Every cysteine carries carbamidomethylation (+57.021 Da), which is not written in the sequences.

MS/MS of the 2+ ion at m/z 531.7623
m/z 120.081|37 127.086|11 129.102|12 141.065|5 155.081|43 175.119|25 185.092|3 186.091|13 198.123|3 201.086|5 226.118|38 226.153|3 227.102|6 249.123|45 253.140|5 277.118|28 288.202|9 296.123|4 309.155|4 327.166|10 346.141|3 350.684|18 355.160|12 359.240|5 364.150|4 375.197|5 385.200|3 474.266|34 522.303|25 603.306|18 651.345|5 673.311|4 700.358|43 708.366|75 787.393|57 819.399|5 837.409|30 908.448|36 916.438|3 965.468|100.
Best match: PGAEGEYALR (0.99)
PTMs: none | Calculated monoisotopic mass: 1061.5142 Da | Precursor error: -3.9 ppm | Intensity explained: 56% | Bond coverage: 9 of 9 | Source protein: Phospholipase A and acyltransferase 5 (PLAAT5, Q96KN8) | Location: 5-14 | Organism: Homo sapiens | Measured neutral mass: 1061.510 Da
Marked peaks:
a2: 127.086
b2: 155.081
y1: 175.119
a3: 198.123
AE internal: 201.086
b3: 226.118
y2: 288.202
a4: 327.166
EYA-H2O internal: 346.141
b4: 355.160
y3: 359.240
EYA internal: 364.150
y4: 522.303
y5: 651.345
y6: 708.366
y7-H2O: 819.399
y7: 837.409
y8: 908.448
y9: 965.468

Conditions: The origin of the sample is Homo sapiens. Acquired with HCD fragmentation.